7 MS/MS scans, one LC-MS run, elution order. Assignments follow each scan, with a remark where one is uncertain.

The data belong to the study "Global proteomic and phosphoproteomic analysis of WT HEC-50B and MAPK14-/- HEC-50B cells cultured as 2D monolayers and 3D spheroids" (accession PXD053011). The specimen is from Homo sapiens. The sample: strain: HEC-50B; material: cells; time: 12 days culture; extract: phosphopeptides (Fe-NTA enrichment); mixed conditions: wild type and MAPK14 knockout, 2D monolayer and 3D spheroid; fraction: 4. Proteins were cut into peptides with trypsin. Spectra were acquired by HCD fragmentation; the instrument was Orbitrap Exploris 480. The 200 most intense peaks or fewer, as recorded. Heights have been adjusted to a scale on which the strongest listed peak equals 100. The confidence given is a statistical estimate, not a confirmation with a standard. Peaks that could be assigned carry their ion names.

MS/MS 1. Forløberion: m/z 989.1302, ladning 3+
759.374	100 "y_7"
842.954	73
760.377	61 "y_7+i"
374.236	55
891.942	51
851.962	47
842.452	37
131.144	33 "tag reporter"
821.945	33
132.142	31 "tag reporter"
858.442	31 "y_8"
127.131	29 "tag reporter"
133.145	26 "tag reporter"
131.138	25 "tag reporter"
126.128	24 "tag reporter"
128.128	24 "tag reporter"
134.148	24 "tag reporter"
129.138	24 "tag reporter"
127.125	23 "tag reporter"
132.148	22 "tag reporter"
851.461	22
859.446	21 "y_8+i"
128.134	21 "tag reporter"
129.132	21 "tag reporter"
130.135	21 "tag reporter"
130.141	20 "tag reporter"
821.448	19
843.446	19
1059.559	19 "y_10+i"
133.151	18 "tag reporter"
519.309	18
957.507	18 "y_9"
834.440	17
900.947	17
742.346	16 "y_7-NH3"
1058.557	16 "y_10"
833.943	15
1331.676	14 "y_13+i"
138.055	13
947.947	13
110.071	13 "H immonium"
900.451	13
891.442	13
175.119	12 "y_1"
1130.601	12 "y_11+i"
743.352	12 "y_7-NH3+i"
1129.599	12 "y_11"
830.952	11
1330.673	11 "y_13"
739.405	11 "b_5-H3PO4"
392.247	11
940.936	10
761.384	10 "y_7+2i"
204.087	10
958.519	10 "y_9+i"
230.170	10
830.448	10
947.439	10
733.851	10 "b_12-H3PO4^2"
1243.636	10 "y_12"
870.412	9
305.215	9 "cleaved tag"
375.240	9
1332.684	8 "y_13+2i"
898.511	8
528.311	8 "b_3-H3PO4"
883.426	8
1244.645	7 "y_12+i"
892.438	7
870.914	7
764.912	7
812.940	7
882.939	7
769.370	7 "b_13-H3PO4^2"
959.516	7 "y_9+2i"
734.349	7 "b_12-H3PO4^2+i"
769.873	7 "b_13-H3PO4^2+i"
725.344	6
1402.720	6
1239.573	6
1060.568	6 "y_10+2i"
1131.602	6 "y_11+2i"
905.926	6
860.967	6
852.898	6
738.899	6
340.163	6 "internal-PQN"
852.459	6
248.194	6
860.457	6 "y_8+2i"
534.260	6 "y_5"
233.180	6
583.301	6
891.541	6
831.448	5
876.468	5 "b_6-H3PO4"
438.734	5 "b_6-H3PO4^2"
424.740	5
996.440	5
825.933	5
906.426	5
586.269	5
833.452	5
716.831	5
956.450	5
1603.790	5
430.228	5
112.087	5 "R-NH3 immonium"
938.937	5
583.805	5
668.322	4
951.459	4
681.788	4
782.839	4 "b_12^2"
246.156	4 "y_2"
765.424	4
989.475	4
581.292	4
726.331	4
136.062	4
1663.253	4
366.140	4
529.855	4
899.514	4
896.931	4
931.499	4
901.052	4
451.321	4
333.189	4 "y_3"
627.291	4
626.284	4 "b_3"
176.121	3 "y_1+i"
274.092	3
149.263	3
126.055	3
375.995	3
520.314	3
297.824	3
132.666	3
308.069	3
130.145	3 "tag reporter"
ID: (+304.21)-S(+79.97)PGPNHTSNSSNASNATVVPQNSSAR, probability 99%

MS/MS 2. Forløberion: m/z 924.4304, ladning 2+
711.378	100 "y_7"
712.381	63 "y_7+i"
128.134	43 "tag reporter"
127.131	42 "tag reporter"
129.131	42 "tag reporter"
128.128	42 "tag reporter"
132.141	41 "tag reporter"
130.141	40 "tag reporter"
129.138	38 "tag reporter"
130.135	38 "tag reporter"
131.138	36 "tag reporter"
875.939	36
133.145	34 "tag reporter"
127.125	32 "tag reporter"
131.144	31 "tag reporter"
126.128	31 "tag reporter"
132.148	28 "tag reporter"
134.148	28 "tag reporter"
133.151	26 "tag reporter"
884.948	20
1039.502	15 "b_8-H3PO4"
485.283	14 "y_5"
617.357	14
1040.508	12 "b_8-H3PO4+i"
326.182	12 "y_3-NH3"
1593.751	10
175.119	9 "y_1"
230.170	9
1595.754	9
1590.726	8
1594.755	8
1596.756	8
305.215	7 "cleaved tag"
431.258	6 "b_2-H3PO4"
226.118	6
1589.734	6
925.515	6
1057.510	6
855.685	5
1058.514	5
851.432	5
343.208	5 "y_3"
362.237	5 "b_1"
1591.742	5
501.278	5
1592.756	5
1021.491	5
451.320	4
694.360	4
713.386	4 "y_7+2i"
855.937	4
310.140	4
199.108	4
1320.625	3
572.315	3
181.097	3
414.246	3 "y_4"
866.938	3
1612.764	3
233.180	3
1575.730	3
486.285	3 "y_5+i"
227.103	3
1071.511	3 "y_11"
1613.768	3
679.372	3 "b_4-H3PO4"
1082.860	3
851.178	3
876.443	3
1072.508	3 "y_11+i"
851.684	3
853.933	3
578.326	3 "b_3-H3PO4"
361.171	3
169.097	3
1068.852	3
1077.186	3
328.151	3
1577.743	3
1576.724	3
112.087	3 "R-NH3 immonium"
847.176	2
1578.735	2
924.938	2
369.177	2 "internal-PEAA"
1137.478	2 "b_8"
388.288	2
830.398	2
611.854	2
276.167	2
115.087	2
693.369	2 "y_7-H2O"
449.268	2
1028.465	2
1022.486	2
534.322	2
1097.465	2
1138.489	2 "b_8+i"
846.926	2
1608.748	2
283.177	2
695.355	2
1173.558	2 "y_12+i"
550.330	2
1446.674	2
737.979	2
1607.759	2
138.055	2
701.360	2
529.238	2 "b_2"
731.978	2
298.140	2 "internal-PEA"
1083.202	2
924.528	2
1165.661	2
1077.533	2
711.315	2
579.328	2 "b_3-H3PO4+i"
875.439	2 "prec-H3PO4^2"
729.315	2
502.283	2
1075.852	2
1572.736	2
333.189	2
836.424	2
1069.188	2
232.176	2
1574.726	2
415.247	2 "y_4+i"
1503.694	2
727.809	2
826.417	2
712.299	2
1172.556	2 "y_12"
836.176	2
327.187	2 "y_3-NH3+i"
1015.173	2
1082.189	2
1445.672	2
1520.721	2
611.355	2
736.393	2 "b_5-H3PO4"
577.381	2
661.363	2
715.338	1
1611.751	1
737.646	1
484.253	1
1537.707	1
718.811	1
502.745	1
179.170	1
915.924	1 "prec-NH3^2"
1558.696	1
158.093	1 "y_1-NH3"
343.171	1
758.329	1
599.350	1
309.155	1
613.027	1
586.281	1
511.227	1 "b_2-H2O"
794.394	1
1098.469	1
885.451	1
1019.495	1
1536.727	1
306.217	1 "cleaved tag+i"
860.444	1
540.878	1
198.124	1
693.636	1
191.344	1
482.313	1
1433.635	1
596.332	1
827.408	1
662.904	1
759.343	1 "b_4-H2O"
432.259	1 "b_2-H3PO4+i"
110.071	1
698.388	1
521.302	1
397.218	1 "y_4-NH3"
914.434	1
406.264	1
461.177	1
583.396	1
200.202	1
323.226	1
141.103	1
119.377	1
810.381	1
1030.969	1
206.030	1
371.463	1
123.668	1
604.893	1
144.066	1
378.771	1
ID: (+304.21)-GS(+79.97)FTGTSDPEAAPAR, probability 95%

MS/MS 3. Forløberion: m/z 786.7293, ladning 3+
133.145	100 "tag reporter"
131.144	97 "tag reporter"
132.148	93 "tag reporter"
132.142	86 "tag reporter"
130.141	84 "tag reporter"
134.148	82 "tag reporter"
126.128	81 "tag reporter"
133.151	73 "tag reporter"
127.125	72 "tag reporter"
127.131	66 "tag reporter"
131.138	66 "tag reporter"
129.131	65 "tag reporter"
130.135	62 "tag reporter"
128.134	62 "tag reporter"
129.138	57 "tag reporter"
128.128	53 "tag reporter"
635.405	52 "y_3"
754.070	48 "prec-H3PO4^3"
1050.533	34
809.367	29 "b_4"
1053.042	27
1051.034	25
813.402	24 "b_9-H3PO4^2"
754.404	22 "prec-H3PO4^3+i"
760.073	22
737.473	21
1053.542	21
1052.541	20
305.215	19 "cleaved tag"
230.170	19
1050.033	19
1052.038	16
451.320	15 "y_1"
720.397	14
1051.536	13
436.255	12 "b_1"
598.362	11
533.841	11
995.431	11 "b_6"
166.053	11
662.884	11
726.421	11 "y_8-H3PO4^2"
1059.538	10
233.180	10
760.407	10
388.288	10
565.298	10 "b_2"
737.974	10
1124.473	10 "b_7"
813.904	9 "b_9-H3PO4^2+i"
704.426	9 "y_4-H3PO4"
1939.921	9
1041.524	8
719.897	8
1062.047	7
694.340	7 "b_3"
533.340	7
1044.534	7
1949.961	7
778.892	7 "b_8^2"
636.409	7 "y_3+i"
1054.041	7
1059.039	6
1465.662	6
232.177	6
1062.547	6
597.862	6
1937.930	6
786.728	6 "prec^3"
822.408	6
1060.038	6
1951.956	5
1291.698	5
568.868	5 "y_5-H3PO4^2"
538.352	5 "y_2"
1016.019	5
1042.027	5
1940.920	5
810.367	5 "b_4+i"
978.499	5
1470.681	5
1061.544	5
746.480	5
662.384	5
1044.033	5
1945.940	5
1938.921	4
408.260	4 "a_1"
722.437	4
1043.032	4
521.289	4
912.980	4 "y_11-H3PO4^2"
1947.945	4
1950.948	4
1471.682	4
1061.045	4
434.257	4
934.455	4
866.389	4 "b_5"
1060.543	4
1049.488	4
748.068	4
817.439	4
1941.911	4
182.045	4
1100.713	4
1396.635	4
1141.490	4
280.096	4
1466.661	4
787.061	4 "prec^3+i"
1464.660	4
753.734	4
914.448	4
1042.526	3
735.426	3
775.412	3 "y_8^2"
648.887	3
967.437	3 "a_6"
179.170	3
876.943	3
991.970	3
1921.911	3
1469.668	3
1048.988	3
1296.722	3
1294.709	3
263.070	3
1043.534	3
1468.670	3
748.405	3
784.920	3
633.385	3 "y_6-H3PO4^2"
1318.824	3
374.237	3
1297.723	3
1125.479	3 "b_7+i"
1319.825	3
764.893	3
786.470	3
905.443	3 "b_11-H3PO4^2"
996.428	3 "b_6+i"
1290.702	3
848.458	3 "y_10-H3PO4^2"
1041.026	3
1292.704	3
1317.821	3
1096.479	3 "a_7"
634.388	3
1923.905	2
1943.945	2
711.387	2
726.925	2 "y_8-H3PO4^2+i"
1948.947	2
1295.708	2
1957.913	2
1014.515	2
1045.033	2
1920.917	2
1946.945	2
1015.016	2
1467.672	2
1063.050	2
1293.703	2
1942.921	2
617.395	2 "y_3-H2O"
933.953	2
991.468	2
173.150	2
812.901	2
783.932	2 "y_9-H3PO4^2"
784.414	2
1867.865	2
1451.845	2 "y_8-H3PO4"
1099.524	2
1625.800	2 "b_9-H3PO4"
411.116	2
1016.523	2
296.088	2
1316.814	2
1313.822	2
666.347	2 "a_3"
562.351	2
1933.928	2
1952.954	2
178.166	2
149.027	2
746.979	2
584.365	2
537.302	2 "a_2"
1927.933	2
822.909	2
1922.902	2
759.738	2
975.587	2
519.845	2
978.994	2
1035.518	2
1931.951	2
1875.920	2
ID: (+304.21)-MEEDGEEK(+304.21)S(+79.97)PSK(+304.21), probability 99%

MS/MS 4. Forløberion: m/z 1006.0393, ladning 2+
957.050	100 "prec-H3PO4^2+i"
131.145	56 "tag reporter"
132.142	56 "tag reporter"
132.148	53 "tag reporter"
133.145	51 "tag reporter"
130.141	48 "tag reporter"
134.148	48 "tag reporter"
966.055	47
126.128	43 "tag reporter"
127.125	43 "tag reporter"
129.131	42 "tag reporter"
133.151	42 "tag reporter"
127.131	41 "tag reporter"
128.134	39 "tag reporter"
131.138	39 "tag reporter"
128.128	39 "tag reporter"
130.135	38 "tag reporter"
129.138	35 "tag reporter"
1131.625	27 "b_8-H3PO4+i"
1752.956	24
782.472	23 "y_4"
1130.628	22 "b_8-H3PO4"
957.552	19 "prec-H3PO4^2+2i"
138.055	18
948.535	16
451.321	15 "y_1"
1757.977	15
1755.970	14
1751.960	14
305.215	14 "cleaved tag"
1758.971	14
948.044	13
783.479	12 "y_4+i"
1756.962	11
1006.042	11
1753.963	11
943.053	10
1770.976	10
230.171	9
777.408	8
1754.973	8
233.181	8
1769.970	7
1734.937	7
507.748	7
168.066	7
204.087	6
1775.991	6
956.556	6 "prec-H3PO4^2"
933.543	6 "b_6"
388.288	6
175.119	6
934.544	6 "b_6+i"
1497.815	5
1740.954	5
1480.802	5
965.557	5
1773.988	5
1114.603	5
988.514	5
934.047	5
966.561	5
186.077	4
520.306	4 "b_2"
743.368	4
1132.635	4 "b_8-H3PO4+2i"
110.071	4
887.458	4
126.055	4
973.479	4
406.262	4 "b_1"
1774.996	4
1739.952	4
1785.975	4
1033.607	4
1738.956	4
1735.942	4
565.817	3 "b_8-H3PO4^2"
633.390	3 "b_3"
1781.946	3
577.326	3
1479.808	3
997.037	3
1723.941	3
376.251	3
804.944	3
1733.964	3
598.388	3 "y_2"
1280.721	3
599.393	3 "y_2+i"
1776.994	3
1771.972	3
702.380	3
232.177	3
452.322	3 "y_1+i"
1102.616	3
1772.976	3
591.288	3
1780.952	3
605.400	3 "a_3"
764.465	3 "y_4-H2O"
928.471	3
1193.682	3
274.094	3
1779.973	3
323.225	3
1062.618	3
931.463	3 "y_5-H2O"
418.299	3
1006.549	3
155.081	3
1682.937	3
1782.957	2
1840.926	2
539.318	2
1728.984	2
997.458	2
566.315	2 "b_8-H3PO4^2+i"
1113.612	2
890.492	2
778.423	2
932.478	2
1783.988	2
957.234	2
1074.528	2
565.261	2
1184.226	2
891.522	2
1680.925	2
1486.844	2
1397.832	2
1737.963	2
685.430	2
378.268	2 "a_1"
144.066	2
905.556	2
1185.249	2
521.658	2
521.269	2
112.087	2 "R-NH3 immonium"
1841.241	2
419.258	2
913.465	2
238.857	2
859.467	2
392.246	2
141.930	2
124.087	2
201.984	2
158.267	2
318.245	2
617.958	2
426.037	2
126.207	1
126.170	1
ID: (+304.21)-TNLSGRQS(+79.97)PSFK(+304.21) with an M+1 precursor, probability 95%

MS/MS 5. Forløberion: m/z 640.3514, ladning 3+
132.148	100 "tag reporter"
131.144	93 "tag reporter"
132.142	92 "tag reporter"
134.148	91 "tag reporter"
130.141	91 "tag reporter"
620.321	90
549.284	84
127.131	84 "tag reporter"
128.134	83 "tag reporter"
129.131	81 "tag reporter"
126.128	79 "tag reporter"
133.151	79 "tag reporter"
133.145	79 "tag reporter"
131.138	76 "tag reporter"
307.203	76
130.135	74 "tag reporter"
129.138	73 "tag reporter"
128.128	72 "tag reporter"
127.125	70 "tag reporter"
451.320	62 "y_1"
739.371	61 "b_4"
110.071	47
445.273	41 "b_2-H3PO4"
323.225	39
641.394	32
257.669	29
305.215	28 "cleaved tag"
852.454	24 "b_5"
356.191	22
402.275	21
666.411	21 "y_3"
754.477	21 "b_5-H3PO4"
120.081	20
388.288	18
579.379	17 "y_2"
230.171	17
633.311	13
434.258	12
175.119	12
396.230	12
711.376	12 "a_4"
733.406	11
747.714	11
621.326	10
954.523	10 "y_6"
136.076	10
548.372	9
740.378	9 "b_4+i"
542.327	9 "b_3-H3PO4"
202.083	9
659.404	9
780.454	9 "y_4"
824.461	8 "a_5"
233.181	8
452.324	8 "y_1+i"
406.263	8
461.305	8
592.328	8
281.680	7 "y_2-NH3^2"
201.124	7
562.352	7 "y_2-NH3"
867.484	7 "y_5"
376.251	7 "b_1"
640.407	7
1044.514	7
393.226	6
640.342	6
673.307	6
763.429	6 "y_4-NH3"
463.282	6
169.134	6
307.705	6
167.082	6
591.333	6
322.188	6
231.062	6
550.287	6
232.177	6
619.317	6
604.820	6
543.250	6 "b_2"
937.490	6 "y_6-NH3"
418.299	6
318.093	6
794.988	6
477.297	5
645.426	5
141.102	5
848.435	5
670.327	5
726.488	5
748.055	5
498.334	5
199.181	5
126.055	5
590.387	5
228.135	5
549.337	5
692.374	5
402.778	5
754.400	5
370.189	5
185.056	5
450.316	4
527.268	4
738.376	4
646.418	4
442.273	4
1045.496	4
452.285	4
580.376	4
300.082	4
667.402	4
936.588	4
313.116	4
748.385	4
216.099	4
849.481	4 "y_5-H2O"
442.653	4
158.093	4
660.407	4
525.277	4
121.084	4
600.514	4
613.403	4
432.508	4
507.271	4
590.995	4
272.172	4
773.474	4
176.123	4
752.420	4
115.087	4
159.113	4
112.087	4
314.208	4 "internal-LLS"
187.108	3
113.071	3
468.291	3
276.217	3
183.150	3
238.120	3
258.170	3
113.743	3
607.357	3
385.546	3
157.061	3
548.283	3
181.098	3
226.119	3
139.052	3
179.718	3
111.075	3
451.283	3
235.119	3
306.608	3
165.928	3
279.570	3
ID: (+304.21)-AS(+79.97)PVLLSSNSQK(+304.21), probability 99%

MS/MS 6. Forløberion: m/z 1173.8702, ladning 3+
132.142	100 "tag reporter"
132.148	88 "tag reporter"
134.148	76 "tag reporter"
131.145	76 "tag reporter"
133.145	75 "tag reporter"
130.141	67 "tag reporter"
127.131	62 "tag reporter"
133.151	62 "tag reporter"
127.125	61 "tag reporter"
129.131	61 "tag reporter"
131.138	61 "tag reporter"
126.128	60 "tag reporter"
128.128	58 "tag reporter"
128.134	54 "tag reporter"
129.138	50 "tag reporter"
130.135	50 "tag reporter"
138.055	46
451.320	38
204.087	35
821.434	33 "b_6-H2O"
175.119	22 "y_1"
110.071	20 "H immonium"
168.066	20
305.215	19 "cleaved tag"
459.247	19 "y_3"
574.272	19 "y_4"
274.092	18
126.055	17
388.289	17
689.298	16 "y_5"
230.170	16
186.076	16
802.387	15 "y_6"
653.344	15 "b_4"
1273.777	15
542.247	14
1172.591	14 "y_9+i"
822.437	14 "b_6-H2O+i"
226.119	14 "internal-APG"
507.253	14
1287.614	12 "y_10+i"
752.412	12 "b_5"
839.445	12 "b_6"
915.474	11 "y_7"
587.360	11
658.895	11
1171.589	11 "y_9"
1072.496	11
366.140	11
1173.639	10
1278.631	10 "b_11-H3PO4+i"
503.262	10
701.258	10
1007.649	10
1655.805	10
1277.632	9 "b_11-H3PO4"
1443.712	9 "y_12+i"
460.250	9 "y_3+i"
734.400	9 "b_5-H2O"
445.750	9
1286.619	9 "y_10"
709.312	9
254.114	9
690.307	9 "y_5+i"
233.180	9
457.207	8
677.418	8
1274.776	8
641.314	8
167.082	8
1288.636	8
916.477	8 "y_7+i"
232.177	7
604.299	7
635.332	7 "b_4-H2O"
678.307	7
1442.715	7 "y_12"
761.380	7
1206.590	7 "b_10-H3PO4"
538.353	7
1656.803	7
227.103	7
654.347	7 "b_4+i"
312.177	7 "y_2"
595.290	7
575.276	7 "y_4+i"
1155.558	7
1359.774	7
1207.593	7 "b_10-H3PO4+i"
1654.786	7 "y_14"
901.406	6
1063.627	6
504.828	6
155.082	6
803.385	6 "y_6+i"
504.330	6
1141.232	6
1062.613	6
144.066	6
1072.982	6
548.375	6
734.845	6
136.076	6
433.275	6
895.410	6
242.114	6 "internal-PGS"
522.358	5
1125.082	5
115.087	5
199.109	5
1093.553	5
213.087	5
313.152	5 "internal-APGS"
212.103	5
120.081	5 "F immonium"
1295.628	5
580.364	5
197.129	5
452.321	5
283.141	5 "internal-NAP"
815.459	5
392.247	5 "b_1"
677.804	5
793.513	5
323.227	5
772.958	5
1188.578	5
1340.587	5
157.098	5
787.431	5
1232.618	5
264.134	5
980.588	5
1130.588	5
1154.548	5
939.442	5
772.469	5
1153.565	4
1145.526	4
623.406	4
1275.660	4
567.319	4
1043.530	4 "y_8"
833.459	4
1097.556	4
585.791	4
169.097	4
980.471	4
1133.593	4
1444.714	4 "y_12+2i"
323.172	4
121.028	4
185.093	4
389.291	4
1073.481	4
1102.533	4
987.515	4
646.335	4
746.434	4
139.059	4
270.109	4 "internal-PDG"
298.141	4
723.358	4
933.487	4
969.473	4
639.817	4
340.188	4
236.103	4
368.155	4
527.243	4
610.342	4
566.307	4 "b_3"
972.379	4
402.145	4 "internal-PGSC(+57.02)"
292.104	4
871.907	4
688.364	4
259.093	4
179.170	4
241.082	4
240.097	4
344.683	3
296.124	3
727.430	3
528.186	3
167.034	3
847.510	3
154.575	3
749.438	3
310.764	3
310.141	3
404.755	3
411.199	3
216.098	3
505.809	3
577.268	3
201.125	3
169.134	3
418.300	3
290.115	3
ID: (+304.21)-SSSSVSPS(+79.97)SNAPGSC(+57.02)SPDGVDQQLLDDFHR with an M+2 precursor, probability 35% / (+304.21)-SSSSVS(+79.97)PSSNAPGSC(+57.02)SPDGVDQQLLDDFHR with an M+2 precursor, probability 20% / (+304.21)-SSSSVSPSSNAPGSC(+57.02)S(+79.97)PDGVDQQLLDDFHR with an M+2 precursor, probability 15% / (+304.21)-SSSSVSPSS(+79.97)NAPGSC(+57.02)SPDGVDQQLLDDFHR with an M+2 precursor, probability 10%
The peaks do not settle the modification site.

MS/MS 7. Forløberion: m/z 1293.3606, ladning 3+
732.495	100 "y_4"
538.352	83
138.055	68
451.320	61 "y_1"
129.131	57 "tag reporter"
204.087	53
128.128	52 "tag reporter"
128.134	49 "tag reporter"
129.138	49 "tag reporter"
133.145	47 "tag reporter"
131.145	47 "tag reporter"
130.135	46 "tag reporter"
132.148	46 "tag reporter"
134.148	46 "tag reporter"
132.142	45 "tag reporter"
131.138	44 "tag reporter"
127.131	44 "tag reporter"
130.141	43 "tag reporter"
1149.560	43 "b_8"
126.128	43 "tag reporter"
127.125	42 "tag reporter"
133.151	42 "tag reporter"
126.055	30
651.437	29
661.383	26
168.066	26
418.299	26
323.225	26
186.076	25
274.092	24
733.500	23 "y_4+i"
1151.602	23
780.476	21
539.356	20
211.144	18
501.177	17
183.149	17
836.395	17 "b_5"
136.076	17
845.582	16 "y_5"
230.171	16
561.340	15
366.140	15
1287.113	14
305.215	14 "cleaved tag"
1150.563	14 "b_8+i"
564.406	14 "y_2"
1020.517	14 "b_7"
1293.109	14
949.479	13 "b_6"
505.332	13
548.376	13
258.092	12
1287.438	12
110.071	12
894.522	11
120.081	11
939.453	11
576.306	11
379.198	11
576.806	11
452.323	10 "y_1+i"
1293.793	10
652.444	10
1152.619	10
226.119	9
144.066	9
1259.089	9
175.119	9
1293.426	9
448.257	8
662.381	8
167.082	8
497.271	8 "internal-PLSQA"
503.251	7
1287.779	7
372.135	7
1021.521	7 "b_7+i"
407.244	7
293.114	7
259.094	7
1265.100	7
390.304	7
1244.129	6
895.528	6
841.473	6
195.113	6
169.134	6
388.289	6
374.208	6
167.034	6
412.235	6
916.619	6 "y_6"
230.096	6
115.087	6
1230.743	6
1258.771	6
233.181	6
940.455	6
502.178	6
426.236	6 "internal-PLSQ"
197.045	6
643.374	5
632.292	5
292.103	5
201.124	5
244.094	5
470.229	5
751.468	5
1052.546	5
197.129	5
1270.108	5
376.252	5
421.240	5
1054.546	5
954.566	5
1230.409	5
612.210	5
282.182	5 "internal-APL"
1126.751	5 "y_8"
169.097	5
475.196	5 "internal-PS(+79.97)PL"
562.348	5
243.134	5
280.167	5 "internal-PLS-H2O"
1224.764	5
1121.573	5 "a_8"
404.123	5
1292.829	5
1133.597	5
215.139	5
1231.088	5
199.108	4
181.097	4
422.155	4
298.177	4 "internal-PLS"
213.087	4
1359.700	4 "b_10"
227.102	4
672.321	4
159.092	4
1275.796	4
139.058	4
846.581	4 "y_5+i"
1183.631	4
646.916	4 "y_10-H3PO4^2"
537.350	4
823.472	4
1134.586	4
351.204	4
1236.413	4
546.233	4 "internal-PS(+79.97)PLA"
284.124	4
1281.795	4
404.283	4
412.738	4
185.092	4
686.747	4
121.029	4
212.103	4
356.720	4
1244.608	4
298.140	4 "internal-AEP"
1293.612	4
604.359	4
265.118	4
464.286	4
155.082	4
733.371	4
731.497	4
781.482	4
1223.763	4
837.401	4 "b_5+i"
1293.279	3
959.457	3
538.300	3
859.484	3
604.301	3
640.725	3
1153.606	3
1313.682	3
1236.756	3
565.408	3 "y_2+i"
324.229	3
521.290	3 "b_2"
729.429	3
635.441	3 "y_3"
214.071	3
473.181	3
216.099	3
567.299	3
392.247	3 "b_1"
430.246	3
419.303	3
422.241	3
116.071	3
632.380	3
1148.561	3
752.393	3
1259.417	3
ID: (+304.21)-SEAEDLAEPLSSTEGVAPLSQAPS(+79.97)PLAIPAIK(+304.21) with an M+1 precursor, probability 80%